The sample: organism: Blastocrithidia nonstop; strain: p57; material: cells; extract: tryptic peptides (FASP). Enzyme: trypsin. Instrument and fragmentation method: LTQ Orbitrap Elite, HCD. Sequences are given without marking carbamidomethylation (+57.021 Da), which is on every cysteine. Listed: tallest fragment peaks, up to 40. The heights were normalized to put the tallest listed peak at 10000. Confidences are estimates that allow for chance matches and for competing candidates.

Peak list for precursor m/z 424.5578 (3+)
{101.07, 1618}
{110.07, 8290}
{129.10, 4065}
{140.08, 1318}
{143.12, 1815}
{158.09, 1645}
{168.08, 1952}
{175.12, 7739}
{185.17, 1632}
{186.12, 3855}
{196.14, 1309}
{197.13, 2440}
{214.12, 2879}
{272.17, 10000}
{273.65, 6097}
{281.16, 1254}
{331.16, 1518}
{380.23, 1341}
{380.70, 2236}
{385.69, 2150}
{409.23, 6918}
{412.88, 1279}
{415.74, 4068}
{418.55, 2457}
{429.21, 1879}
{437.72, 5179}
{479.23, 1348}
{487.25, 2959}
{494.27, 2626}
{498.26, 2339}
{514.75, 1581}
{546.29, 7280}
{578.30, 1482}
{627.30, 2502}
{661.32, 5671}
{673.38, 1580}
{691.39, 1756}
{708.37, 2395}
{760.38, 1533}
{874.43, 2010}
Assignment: QGLVNVDHHPR, 0.99
PTMs: none | Share of listed intensity explained: 74% | Bonds covered: 8 of 10 | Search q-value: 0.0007 | Neutral mass: 1270.652 Da | Residues the ladder does not order: Q1-L3
Matched peaks:
101.07	a1
110.07	imm(H)
158.09	a2
168.08	b2-H2O
175.12	y1
186.12	int. VN-CO
214.12	int. VN
272.17	y2
273.65	y4^2
281.16	b3-H2O
331.16	y5^2
380.23	b4-H2O
380.70	y6^2
409.23	y3
418.55	p-H2O^3
429.21	y7-NH3^2
437.72	y7^2
487.25	y8^2
494.27	b5-H2O
546.29	y4
661.32	y5
708.37	b7-H2O
760.38	y6
874.43	y7